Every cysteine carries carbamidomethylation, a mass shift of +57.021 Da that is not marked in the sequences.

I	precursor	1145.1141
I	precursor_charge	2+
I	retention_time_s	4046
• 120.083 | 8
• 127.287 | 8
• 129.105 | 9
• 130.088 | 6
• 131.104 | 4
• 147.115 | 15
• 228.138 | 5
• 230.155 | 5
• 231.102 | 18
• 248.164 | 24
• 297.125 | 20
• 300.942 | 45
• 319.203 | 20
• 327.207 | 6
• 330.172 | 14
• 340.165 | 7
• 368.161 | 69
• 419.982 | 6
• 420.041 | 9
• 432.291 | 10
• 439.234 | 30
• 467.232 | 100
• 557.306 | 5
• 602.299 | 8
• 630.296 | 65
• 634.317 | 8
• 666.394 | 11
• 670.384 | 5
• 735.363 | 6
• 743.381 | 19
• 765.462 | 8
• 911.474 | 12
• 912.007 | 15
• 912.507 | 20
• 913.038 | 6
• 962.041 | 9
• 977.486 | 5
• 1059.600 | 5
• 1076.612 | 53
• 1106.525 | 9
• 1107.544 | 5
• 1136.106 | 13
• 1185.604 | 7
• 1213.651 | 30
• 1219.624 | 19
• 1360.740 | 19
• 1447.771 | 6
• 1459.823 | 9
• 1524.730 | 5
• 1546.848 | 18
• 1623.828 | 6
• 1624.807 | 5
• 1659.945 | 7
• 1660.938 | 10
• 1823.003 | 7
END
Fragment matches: {"120.083": "immonium F", "129.105": "y1-H2O", "130.088": "y1-NH3", "147.115": "y1", "228.138": "internal GAV", "230.155": "y2-H2O", "248.164": "y2", "297.125": "b4", "319.203": "y3", "340.165": "a5", "368.161": "b5", "432.291": "y4", "439.234": "a6", "467.232": "b6", "602.299": "a7", "630.296": "b7", "666.394": "y6", "743.381": "b8", "765.462": "y7", "911.474": "b10-H2O", "912.007": "y16²⁺", "912.507": "y16²⁺ iso1", "1059.600": "y10-NH3", "1076.612": "y10", "1136.106": "parent-H2O²⁺", "1360.740": "y12", "1459.823": "y13", "1546.848": "y14", "1623.828": "b16", "1659.945": "y15", "1660.938": "y15 iso1", "1823.003": "y16"}
Candidates:
- [-17.0265]-QGAGAVYLSVFHPDVVSFLATK [secure, 99%]
Theoretical neutral mass: 2288.1841 Da
Cleavages seen: 14 of 21
Precursor neutral mass: 2288.214 Da
Order taken from the database: Q1-G4, F11-H12, P13-V15, S17-F18

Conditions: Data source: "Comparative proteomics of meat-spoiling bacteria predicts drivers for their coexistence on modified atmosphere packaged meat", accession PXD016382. Recorded for this sample: material: bacterial cells; medium: meat simulation medium; time: exponential growth phase. Proteins were subjected to digestion with trypsin. Setup: Q Exactive HF-X, HCD.